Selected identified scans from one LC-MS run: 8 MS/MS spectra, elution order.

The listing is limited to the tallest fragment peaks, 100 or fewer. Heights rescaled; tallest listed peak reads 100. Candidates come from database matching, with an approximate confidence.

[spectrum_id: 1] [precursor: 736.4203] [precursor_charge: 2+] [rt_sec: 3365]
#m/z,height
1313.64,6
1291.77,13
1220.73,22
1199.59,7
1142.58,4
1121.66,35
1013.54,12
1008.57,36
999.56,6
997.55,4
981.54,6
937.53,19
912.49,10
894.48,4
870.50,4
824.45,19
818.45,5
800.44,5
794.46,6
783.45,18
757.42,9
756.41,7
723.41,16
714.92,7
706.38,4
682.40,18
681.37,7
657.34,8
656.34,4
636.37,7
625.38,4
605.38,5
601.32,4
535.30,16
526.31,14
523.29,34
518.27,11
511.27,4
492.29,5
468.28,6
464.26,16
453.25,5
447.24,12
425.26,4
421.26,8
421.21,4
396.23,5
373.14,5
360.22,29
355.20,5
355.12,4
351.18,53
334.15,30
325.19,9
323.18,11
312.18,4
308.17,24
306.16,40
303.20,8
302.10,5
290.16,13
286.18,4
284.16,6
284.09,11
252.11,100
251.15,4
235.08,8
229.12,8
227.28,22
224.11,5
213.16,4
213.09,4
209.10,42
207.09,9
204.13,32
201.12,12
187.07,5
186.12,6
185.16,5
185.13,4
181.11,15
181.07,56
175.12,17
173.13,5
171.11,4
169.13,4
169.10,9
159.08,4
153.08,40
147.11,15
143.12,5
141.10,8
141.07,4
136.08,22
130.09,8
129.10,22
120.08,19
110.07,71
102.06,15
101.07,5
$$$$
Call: [Carbamyl]-HAVIALTSIYGVGK
Assignment confidence: good, 90%
Molecular formula: C67H110N18O19
Theoretical neutral mass: 1470.8195 Da
Mass error: +4.5 ppm
Intensity explained: 57%
Cleavages seen: 13 of 13
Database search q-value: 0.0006
Fragment matches:
* 110.07 = immonium H
* 129.10 = y1-H2O
* 130.09 = y1-NH3
* 136.08 = immonium Y
* 143.12 = int(AV-CO)
* 147.11 = y1
* 153.08 = a1
* 171.11 = int(AV)
* 173.13 = int(SI-CO)
* 181.07 = b1
* 185.13 = int(IA)
* 185.16 = int(VI-CO)
* 186.12 = y2-H2O
* 201.12 = int(SI)
* 204.13 = y2
* 213.16 = int(VI)
* 224.11 = a2
* 252.11 = b2
* 286.18 = y3-NH3
* 303.20 = y3
* 323.18 = a3
* 351.18 = b3
* 360.22 = y4
* 421.21 = int(SIYG)
* 464.26 = b4
* 523.29 = y5
* 535.30 = b5
* 636.37 = y6
* 706.38 = y7-NH3
* 723.41 = y7
* 818.45 = b8-H2O
* 824.45 = y8
* 937.53 = y9
* 1008.57 = y10
* 1121.66 = y11
* 1220.73 = y12
* 1291.77 = y13

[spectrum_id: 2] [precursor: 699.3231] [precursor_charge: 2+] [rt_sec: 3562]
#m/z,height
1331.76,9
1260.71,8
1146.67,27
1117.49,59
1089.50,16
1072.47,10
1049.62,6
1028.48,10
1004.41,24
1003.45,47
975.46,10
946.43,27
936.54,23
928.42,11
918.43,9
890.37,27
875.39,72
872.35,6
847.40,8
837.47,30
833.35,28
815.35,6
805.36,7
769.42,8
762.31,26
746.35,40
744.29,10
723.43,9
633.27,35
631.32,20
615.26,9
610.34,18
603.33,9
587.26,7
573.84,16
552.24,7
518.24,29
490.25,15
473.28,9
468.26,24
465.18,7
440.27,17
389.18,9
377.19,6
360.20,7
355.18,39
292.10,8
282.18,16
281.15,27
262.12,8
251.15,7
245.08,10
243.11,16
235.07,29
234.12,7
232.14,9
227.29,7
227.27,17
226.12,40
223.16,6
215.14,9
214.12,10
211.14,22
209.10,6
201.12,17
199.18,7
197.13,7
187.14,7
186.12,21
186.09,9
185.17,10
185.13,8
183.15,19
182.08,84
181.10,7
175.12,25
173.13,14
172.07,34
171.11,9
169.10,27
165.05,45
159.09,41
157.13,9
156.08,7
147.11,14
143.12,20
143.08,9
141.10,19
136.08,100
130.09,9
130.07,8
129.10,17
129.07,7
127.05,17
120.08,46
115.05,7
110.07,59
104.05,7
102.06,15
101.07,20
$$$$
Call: IPAWYDEAGNVY
Assignment confidence: firm, 99%
Molecular formula: C66H88N14O20
Theoretical neutral mass: 1396.6299 Da
Mass error: +1.2 ppm
Intensity explained: 45%
Cleavages seen: 10 of 11
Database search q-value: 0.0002
Fragment matches:
* 102.06 = immonium E
* 136.08 = immonium Y
* 159.09 = immonium W
* 182.08 = y1
* 183.15 = a2
* 211.14 = b2
* 243.11 = int(AGN)
* 281.15 = y2
* 282.18 = b3
* 355.18 = int(PAW)
* 377.19 = y3-H2O
* 440.27 = a4
* 465.18 = int(WYD)
* 468.26 = b4
* 518.24 = int(PAWY)
* 603.33 = a5
* 631.32 = b5
* 633.27 = int(PAWYD)
* 746.35 = b6
* 762.31 = int(PAWYDE)
* 847.40 = a7
* 875.39 = b7
* 918.43 = a8
* 928.42 = b8-H2O
* 946.43 = b8
* 975.46 = a9
* 1003.45 = b9
* 1089.50 = a10
* 1117.49 = b10

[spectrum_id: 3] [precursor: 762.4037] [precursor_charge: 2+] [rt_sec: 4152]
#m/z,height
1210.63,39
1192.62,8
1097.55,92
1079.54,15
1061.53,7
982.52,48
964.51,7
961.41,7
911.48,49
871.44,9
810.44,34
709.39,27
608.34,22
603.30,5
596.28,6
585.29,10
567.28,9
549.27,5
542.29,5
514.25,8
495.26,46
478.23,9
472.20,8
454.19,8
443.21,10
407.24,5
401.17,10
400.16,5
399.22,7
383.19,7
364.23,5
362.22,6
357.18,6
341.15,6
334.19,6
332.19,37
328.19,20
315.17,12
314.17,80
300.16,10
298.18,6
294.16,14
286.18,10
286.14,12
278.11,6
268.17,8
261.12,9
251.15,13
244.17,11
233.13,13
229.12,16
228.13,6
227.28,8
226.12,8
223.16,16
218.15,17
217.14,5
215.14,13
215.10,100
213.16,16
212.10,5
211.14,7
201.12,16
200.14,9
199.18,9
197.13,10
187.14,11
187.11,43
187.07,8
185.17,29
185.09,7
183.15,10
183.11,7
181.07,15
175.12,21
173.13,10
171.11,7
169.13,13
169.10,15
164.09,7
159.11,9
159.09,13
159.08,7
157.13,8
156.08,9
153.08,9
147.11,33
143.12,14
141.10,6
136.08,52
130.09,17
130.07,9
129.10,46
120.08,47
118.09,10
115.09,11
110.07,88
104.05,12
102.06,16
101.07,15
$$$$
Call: VDVLDATTTLYNAK
Assignment confidence: firm, 99%
Molecular formula: C67H110N16O24
Theoretical neutral mass: 1522.7879 Da
Mass error: +3.3 ppm
Intensity explained: 60%
Cleavages seen: 12 of 13
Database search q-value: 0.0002
Fragment matches:
* 129.10 = y1-H2O
* 130.09 = y1-NH3
* 136.08 = immonium Y
* 147.11 = y1
* 159.08 = int(DA-CO)
* 185.17 = int(VL-CO)
* 187.07 = int(DA)
* 187.11 = a2
* 187.14 = int(TL-CO)
* 197.13 = int(TL-H2O)
* 200.14 = y2-H2O
* 201.12 = y2-NH3
* 213.16 = int(VL)
* 215.10 = b2
* 215.14 = int(TL)
* 218.15 = y2
* 229.12 = int(LD)
* 278.11 = int(YN)
* 286.18 = a3
* 300.16 = int(LDA)
* 314.17 = b3
* 315.17 = y3-NH3
* 328.19 = int(DVL)
* 332.19 = y3
* 399.22 = int(VLDA)
* 443.21 = int(DVLD)
* 478.23 = y4-NH3
* 495.26 = y4
* 542.29 = b5
* 608.34 = y5
* 709.39 = y6
* 810.44 = y7
* 911.48 = y8
* 964.51 = y9-H2O
* 982.52 = y9
* 1079.54 = y10-H2O
* 1097.55 = y10
* 1192.62 = b11
* 1210.63 = y11

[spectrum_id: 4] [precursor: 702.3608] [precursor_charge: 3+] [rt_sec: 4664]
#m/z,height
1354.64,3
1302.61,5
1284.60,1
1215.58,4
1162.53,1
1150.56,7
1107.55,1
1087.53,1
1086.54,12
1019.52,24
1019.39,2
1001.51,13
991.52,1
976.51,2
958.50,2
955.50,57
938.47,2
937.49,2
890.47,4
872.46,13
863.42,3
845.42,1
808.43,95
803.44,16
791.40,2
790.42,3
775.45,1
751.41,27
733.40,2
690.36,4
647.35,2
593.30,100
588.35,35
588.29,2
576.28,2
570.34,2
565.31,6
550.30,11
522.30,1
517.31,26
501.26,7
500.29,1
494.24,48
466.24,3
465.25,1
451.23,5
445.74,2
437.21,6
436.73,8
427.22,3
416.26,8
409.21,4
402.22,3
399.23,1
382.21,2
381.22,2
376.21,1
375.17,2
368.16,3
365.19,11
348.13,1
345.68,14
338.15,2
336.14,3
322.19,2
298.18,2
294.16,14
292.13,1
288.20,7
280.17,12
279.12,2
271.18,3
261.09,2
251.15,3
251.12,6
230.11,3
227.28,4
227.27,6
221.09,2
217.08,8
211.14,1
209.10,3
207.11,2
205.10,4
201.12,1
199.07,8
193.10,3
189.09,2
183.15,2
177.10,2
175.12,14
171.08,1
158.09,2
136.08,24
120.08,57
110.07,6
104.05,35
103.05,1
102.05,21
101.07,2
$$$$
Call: [Carbamyl]-IHAEVPLSEMFGYATQLR
Assignment confidence: good, 85%
Molecular formula: C94H145N25O28S
Theoretical neutral mass: 2104.0412 Da
Mass error: +9.2 ppm
Intensity explained: 93%
Cleavages seen: 16 of 17
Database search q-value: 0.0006
Fragment matches:
* 101.07 = immonium Q
* 102.05 = immonium E
* 104.05 = immonium M
* 110.07 = immonium H
* 120.08 = immonium F
* 136.08 = immonium Y
* 158.09 = y1-NH3
* 175.12 = y1
* 177.10 = int(FG-CO)
* 183.15 = int(PL-CO)
* 189.09 = int(SE-CO)
* 193.10 = int(GY-CO)
* 199.07 = int(SE-H2O)
* 201.12 = int(LS)
* 205.10 = int(FG)
* 209.10 = int(HA)
* 211.14 = int(PL)
* 217.08 = int(SE)
* 221.09 = int(GY)
* 230.11 = int(TQ)
* 251.12 = int(MF-CO)
* 261.09 = int(EM)
* 271.18 = y2-NH3
* 279.12 = int(MF)
* 280.17 = int(PLS-H2O)
* 288.20 = y2
* 292.13 = int(GYA)
* 294.16 = b2
* 298.18 = int(PLS)
* 336.14 = int(MFG)
* 338.15 = int(HAE)
* 345.68 = b6^2+
* 365.19 = b3
* 368.16 = int(FGY)
* 376.21 = y6^2+
* 399.23 = y3-NH3
* 402.22 = b7^2+
* 416.26 = y3
* 427.22 = int(PLSE)
* 436.73 = b8-H2O^2+
* 437.21 = int(HAEV)
* 445.74 = b8^2+
* 466.24 = a4
* 494.24 = b4
* 500.29 = y4-NH3
* 501.26 = b9-H2O^2+
* 517.31 = y4
* 565.31 = a5
* 570.34 = y5-H2O
* 588.35 = y5
* 593.30 = b5
* 690.36 = b6
* 733.40 = y6-H2O
* 751.41 = y6
* 775.45 = a7
* 790.42 = y7-H2O
* 791.40 = y7-NH3
* 803.44 = b7
* 808.43 = y7
* 872.46 = b8-H2O
* 890.47 = b8
* 937.49 = y8-H2O
* 938.47 = y8-NH3
* 955.50 = y8
* 991.52 = a9
* 1001.51 = b9-H2O
* 1019.52 = b9
* 1086.54 = y9
* 1150.56 = b10
* 1215.58 = y10
* 1284.60 = y11-H2O
* 1302.61 = y11
* 1354.64 = b12

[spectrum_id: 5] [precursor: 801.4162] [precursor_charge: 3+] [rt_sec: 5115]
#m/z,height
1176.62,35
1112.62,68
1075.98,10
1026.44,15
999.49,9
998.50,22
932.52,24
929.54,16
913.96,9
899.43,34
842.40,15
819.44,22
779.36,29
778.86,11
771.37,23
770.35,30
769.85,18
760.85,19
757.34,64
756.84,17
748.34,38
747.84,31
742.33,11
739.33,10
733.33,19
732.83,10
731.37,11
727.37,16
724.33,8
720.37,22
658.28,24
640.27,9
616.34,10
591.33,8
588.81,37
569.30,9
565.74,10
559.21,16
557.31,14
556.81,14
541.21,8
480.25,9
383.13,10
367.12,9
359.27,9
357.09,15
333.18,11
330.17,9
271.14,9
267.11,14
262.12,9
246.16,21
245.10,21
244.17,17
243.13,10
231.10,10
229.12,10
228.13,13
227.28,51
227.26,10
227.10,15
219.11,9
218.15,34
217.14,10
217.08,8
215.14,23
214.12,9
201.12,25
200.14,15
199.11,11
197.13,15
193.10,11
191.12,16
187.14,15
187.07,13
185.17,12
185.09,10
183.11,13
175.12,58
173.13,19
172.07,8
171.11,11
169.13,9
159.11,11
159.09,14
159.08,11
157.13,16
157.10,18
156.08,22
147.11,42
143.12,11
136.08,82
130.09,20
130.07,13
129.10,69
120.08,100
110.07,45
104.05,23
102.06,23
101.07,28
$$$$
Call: EHYEVIAGVNIPM[Oxidation]LVETLMAR as its M+1 isotope
Assignment confidence: firm, 98%
Molecular formula: C106H173N27O32S2
Theoretical neutral mass: 2400.2181 Da
Intensity explained: 31%
Cleavages seen: 14 of 20
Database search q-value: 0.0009
Fragment matches:
* 102.06 = a1
* 104.05 = immonium M
* 110.07 = immonium H
* 136.08 = immonium Y
* 175.12 = y1
* 228.13 = int(AGV)
* 246.16 = y2
* 267.11 = b2
* 271.14 = int(GVN)
* 330.17 = int(VET)
* 541.21 = b4-H2O
* 556.81 = y10-CH4SO^2+
* 557.31 = y10-CH4SO^2+ M+1
* 559.21 = b4
* 588.81 = y10^2+
* 591.33 = y5
* 640.27 = b5-H2O
* 658.28 = b5
* 720.37 = y6
* 771.37 = b6
* 819.44 = y7
* 842.40 = b7
* 899.43 = b8
* 932.52 = y8
* 998.50 = b9
* 1176.62 = y10

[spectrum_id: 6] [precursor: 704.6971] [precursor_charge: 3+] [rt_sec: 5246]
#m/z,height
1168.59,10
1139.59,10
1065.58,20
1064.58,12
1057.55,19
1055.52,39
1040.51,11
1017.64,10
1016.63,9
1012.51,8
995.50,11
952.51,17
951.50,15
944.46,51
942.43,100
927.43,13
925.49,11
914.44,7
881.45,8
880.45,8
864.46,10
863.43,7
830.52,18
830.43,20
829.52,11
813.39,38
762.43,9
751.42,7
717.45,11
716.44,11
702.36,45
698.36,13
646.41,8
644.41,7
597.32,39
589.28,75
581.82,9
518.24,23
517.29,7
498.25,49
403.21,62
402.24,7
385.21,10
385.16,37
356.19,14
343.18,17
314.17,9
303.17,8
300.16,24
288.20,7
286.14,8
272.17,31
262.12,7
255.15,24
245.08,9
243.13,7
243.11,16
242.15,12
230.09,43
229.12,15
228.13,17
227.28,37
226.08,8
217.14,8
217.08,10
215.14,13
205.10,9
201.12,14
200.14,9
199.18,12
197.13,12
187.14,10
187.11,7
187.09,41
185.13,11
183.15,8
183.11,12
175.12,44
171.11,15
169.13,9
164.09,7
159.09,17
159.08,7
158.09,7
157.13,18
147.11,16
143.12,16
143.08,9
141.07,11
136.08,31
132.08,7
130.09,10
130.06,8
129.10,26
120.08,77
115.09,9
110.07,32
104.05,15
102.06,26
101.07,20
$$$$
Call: [Carbamyl]-GFHLVTDEILNQLADMPR
Assignment confidence: good, 85%
Molecular formula: C92H146N26O29S
Theoretical neutral mass: 2111.0470 Da
Mass error: +10.6 ppm
Intensity explained: 63%
Cleavages seen: 15 of 17
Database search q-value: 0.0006
Fragment matches:
* 101.07 = immonium Q
* 102.06 = immonium E
* 104.05 = immonium M
* 110.07 = immonium H
* 120.08 = immonium F
* 157.13 = int(LA-CO)
* 158.09 = y1-NH3
* 175.12 = y1
* 183.11 = int(VT-H2O)
* 185.13 = int(LA)
* 200.14 = int(LN-CO)
* 201.12 = int(VT)
* 215.14 = int(EI-CO)
* 217.08 = int(TD)
* 228.13 = int(LN)
* 230.09 = b2-H2O
* 242.15 = int(QL)
* 243.11 = int(NQ)
* 243.13 = int(EI)
* 245.08 = int(DE)
* 255.15 = y2-NH3
* 272.17 = y2
* 286.14 = y5-H2O^2+
* 300.16 = int(LAD)
* 356.19 = int(LNQ)
* 385.16 = b3
* 403.21 = y3
* 498.25 = b4
* 518.24 = y4
* 589.28 = y5
* 597.32 = b5
* 698.36 = b6
* 702.36 = y6
* 813.39 = b7
* 830.43 = y7
* 864.46 = y15^2+
* 914.44 = a8
* 927.43 = y8-NH3
* 942.43 = b8
* 944.46 = y8
* 1040.51 = y9-NH3
* 1055.52 = b9
* 1057.55 = y9

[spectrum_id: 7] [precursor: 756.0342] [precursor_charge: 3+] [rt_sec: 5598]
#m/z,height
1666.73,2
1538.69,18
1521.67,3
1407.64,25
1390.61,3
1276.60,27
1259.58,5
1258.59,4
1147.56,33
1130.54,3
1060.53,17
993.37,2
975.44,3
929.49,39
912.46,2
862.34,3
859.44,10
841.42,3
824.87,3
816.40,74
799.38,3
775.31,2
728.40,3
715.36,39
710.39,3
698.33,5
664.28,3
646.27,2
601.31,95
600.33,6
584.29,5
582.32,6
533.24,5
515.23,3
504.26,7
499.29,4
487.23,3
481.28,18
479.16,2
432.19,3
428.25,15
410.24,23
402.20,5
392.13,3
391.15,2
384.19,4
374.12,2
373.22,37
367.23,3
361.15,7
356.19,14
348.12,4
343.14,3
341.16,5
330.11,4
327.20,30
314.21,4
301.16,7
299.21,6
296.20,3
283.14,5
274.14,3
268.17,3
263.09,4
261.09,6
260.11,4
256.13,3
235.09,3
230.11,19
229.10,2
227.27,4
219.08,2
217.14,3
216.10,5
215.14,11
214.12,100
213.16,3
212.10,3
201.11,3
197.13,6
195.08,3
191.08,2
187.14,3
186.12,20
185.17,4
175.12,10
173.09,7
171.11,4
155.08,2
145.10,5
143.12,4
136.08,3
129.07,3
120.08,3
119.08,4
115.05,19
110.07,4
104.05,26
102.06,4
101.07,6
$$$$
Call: [Carbamyl]-AVITATQMMESMITNPMPTR
Assignment confidence: good, 90%
Molecular formula: C93H160N26O31S4
Theoretical neutral mass: 2265.0626 Da
Mass error: +8.0 ppm
Intensity explained: 92%
Cleavages seen: 18 of 19
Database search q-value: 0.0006
Fragment matches:
* 101.07 = immonium Q
* 102.06 = immonium E
* 104.05 = immonium M
* 115.05 = b1
* 145.10 = int(TA-CO)
* 155.08 = int(TA-H2O)
* 173.09 = int(TA)
* 175.12 = y1
* 185.17 = int(VI-CO)
* 186.12 = a2
* 187.14 = int(IT-CO)
* 191.08 = int(SM-CO)
* 197.13 = int(IT-H2O)
* 201.11 = int(PM-CO)
* 212.10 = int(NP)
* 213.16 = int(VI)
* 214.12 = b2
* 215.14 = int(IT)
* 216.10 = int(TN)
* 219.08 = int(SM)
* 229.10 = int(PM)
* 230.11 = int(TQ)
* 235.09 = int(MM-CO)
* 256.13 = int(TAT-H2O)
* 260.11 = int(QM)
* 261.09 = int(ME)
* 263.09 = int(MM)
* 274.14 = int(TAT)
* 296.20 = int(VIT-H2O)
* 299.21 = a3
* 301.16 = y5^2+
* 314.21 = int(VIT)
* 327.20 = b3
* 330.11 = int(MES-H2O)
* 343.14 = int(NPM)
* 348.12 = int(MES)
* 356.19 = y3-NH3
* 361.15 = int(TQM)
* 373.22 = y3
* 374.12 = int(MME-H2O)
* 391.15 = int(QMM)
* 392.13 = int(MME)
* 402.20 = int(TATQ)
* 410.24 = b4-H2O
* 428.25 = b4
* 432.19 = int(ATQM)
* 479.16 = int(MMES)
* 481.28 = b5-H2O
* 487.23 = y4-NH3
* 499.29 = b5
* 504.26 = y4
* 582.32 = b6-H2O
* 584.29 = y5-NH3
* 600.33 = b6
* 601.31 = y5
* 698.33 = y6-NH3
* 710.39 = b7-H2O
* 715.36 = y6
* 728.40 = b7
* 799.38 = y7-NH3
* 816.40 = y7
* 824.87 = y14-H2O^2+
* 841.42 = b8-H2O
* 859.44 = b8
* 912.46 = y8-NH3
* 929.49 = y8
* 1060.53 = y9
* 1130.54 = y10-NH3
* 1147.56 = y10
* 1258.59 = y11-H2O
* 1259.58 = y11-NH3
* 1276.60 = y11
* 1390.61 = y12-NH3
* 1407.64 = y12
* 1521.67 = y13-NH3
* 1538.69 = y13
* 1666.73 = y14

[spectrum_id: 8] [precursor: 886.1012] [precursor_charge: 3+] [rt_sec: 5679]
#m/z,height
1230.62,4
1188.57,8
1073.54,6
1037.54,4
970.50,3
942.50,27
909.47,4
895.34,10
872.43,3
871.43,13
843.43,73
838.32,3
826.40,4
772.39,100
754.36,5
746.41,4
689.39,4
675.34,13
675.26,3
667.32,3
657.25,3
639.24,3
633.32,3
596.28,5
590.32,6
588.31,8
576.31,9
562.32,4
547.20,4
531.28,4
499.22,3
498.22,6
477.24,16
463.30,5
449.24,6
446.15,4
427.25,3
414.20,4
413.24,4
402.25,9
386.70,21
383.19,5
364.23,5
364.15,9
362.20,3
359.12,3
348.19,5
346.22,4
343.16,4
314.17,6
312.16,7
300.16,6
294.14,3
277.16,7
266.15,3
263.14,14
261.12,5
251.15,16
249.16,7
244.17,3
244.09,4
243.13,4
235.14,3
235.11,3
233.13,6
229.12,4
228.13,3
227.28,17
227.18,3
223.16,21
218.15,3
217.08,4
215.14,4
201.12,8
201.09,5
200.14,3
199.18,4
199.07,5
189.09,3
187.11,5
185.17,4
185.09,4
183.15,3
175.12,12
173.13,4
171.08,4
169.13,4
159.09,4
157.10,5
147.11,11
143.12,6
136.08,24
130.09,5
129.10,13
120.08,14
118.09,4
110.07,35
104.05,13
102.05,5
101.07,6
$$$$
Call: IYAEIVGYGATSDGADMVAPSGEGAVR
Assignment confidence: good, 90%
Molecular formula: C114H178N30O41S
Theoretical neutral mass: 2655.2486 Da
Mass error: +12.5 ppm
Intensity explained: 57%
Cleavages seen: 18 of 26
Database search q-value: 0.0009
Fragment matches:
* 102.05 = immonium E
* 104.05 = immonium M
* 129.10 = int(VG-CO)
* 136.08 = immonium Y
* 157.10 = int(VG)
* 171.08 = int(TS-H2O)
* 175.12 = y1
* 185.09 = int(PS)
* 189.09 = int(TS)
* 201.09 = int(AE)
* 215.14 = int(EI-CO)
* 228.13 = int(GAV)
* 235.11 = int(YA)
* 243.13 = int(EI)
* 244.09 = int(DGA)
* 249.16 = a2
* 266.15 = y5^2+
* 277.16 = b2
* 314.17 = int(AEI)
* 348.19 = b3
* 359.12 = int(DGAD)
* 364.15 = int(YAE)
* 386.70 = y8^2+
* 402.25 = y4
* 413.24 = int(AEIV)
* 449.24 = a4
* 477.24 = b4
* 499.22 = int(PSGEGA)
* 562.32 = a5
* 588.31 = y6
* 590.32 = b5
* 675.34 = y7
* 689.39 = b6
* 746.41 = b7
* 772.39 = y8
* 826.40 = y9-NH3
* 843.43 = y9
* 909.47 = b8
* 942.50 = y10
* 1037.54 = b10
* 1073.54 = y11
* 1188.57 = y12

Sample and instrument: Digestion protease: trypsin. These are HCD spectra.